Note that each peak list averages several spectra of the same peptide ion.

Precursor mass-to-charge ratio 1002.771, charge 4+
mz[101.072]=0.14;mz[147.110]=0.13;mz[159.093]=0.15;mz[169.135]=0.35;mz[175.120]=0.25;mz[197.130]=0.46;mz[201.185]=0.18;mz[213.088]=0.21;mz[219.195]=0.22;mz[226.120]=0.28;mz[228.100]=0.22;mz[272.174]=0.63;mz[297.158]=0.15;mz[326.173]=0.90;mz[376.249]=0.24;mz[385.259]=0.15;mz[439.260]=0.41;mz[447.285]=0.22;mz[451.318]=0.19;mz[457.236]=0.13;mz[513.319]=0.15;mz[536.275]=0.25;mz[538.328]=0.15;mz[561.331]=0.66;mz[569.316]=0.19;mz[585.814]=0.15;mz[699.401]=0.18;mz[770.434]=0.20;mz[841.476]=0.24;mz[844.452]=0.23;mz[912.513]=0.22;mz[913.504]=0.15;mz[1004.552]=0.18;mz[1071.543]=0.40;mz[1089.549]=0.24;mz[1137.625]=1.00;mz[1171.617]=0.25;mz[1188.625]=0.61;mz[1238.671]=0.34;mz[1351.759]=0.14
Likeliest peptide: [iTRAQ8plex]-AANPDASASVPVELVTASASGLDNN[Deamidated]ITPQAAAWQIPR (confidence 0.60) / [iTRAQ8plex]-AANPDASASVPVELVTASASGLDN[Deamidated]NITPQAAAWQIPR (confidence 0.30)
Too few site-determining ions to place the modification firmly.
Protein: Potassium-transporting ATPase KdpC subunit (kdpC, P03961)
Location: 107-143
Protein's organism: Escherichia coli
What each peak is for the first candidate: 101.07 imm. Q, 159.09 imm. W, 169.14 int. VP-CO, 175.12 y1, 197.13 int. VP, 213.09 int. PD, 226.12 int. PQ, 272.17 y2, 297.16 int. PQA, 326.17 int. PVE, 376.25 b1, 385.26 y3, 439.26 int. PVEL, 447.29 b2, 513.32 y4, 538.33 int. PVELV, 561.33 b3, 569.32 y10++, 699.40 y5, 770.43 y6, 841.48 y7, 844.45 b6, 912.51 y8, 913.50 y8 isotope, 1071.54 b9-H2O, 1089.55 b9, 1137.63 y10, 1188.63 b10, 1238.67 y11, 1351.76 y12

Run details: This one is from Escherichia coli. Peptide fragmentation: HCD.